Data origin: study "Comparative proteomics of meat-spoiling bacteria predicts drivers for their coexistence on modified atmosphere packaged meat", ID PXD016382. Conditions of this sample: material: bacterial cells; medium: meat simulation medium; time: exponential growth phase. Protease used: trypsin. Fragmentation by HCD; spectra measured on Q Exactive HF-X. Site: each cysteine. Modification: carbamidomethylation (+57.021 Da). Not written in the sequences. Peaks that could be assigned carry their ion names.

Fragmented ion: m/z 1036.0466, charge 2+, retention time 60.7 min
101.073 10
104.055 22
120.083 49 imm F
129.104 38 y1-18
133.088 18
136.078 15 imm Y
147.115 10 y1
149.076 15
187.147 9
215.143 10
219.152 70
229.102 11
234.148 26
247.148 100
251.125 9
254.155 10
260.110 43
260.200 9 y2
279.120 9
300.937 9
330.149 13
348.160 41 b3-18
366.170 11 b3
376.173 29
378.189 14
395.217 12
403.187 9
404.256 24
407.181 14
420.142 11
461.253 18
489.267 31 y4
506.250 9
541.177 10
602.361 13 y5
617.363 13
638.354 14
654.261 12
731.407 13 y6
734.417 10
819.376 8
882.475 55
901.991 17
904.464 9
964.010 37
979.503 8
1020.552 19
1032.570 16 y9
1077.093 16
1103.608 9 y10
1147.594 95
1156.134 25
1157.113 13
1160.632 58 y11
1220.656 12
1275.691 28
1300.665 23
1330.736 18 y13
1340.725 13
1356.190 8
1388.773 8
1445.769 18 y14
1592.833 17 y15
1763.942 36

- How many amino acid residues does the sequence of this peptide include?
  19 residues long.

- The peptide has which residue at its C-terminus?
  Residue: lysine (K).

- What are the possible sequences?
  YTTIFDGIGASTIEINDLK
Certainty: confident, 99%

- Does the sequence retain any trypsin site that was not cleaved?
  There are none.

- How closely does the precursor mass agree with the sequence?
  By calculation the m/z is 1036.0333, which means an error of +12.8 ppm.

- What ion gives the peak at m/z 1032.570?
  m/z 1032.570 is due to y9, that is, the last 9 residues (STIEINDLK), charge 1+.